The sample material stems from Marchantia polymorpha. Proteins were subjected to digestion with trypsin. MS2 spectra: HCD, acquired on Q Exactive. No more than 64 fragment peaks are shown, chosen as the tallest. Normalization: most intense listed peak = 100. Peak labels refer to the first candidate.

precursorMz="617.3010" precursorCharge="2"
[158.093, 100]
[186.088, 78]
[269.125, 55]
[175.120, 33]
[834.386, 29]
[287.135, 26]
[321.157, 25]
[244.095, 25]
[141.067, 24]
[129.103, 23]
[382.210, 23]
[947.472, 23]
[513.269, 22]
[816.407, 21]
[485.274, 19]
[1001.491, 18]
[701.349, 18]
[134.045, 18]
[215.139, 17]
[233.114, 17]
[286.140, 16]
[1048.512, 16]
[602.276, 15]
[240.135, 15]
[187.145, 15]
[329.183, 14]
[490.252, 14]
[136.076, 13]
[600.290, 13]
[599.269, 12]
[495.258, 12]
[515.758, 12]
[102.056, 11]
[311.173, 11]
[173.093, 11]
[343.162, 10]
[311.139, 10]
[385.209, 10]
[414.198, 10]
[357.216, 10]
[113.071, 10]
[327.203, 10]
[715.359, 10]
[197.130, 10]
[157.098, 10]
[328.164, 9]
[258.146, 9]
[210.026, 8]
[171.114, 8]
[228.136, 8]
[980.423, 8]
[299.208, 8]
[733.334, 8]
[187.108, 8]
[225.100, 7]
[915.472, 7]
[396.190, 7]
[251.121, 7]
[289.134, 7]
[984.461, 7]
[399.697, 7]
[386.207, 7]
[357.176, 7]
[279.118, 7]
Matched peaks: 102.056: E immonium, 134.045: y1, 158.093: a2, 173.093: int. AT, 186.088: b2, 187.145: int. TL-CO, 197.130: int. TL-H2O, 215.139: int. TL, 233.114: y2, 240.135: int. EK-H2O, 244.095: int. NE, 258.146: int. EK, 269.125: b3-H2O, 287.135: b3, 311.173: int. LTN-H2O, 329.183: int. LTN, 357.216: int. KEV, 382.210: b4-H2O, 490.252: y4, 515.758: y9-H2O^2+, 602.276: y5-NH3, 733.334: y6, 834.386: y7, 947.472: y8, 984.461: b9-NH3, 1001.491: b9, 1048.512: y9
Proposed peptide: NATLTNEKEVD (very strong)
Intensity explained: 57%; Cleavages seen: 7 of 10; Organism: Marchantia polymorpha